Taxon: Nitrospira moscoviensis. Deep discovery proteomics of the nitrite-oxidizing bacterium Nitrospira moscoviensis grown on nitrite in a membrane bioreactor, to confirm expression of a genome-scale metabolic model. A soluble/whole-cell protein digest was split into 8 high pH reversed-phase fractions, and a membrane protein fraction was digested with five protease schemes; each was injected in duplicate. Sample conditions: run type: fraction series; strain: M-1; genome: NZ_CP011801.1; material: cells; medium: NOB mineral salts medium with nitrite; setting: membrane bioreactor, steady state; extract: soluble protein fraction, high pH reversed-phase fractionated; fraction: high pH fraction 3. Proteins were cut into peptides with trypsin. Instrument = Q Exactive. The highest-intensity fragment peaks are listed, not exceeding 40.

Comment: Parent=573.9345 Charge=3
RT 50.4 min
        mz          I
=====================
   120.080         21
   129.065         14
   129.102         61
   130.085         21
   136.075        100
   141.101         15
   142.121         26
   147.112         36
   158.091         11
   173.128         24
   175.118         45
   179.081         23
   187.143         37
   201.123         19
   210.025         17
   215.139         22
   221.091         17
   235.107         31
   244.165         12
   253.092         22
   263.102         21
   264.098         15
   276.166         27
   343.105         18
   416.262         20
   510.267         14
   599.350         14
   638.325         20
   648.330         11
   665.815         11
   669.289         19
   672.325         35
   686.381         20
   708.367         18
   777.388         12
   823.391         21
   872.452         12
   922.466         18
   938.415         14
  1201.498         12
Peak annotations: 175.118: y1+ +R | 416.262: y4+ +AGL | 708.367: y6+ +YE | 823.391: y7+ +D | 938.415: y8+ +N[Deamidated] | 669.289: y11++ +HDF | 215.139: b2+ +IT | 158.091: y1-NH3+ | 187.143: a2+ | 120.080: immonium F | 136.075: immonium Y
Top hit: ITPAHDFN[Deamidated]DYEAGLR (prob. 0.98)
Modifications: deamidation on N8; Theoretical neutral mass: 1718.7900 Da; Precursor mass error: -4.8 ppm; Bonds covered: 7 of 14; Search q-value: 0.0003; Source protein: Valine--tRNA ligase (valS, A0A0K2GDE5); Neutral mass: 1718.782 Da